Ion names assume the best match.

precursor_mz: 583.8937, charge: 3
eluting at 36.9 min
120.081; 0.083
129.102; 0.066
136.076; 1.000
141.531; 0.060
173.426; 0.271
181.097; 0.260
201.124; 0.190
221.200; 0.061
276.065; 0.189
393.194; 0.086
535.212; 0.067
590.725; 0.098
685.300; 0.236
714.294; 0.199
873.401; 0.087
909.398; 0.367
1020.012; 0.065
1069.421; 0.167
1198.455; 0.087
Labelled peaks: 685.300 = y5, 909.398 = y7 +SH, 1069.421 = y8 +C(cam), 535.212 = y8(2+), 1198.455 = y9 +E, 129.102 = y1-H2O, 590.725 = y9-H2O(2+), 276.065 = internal C(cam)D, 136.076 = immonium Y
Peptide: YC(cam)DLEC(cam)SHTC(cam)NYK (prob. 90%)
Mods: carbamidomethylation on C2, carbamidomethylation on C6 and carbamidomethylation on C10 | Chemical formula: C71H104N20O26S3 | Explained intensity: 63% | Backbone bonds with an ion: 4 of 12 | Source protein: Mitogen-activated protein kinase 6 (MAPK6, Q16659) | Taxon: Homo sapiens | Measured neutral mass: 1748.659 Da

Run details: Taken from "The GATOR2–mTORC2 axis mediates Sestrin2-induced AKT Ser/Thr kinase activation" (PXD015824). Biological source: Homo sapiens. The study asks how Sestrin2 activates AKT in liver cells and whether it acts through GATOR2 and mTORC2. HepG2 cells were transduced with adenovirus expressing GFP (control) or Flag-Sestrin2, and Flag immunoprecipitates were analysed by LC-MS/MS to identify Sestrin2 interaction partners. Sample details: strain: HepG2; material: cell lysate; extract: anti-Flag pull-down; time: 24 h after adenovirus. Enzyme used for proteolysis: trypsin. Instrument used: Orbitrap Fusion. Fragmentation used: HCD.